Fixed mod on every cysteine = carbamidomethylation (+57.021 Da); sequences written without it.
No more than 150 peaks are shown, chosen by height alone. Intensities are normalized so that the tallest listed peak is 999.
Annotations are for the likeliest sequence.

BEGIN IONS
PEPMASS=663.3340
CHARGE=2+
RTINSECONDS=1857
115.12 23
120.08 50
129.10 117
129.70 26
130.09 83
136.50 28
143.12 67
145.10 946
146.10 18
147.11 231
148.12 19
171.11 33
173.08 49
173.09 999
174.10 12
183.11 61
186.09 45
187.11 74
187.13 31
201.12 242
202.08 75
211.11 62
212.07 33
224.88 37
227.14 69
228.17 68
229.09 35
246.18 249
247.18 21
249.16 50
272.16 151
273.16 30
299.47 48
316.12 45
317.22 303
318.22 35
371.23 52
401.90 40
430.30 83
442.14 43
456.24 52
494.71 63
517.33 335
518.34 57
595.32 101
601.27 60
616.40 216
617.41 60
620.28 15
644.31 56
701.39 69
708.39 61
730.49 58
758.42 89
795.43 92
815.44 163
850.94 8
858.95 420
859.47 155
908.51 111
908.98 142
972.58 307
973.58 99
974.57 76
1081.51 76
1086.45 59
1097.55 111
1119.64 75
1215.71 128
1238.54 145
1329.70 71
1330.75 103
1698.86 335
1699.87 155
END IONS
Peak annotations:
147.11,y1
317.22,y3
595.32,y5
708.39,y6
795.43,y7
1097.55,y10
129.10,y1-H2O
130.09,y1-NH3
211.11,b2-H2O
201.12,a2
148.12,y1 13C
318.22,y3 13C
Best hit: EVSNTSIYDGIK - near certain
Modifications: none
Chemical formula: C57H92N14O22
Error: +1.8 ppm
Backbone bonds with an ion: 6 of 11
Precursor neutral mass: 1324.653 Da
Order taken from the database: E1-V2, S3-T5, Y8-D9, G10-I11
Looks chimeric with: TAVSNNADNKNELVSLAVK (3+, m/z 663.02): b2 173.09, y2 246.18, b3 272.16, y4 430.30, y5 517.33, y6 616.40, y9 972.58

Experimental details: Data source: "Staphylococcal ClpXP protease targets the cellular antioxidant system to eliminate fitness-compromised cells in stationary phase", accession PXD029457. Material from Staphylococcus aureus was analysed. Digestion was done with trypsin. Spectra from Orbitrap Fusion Lumos.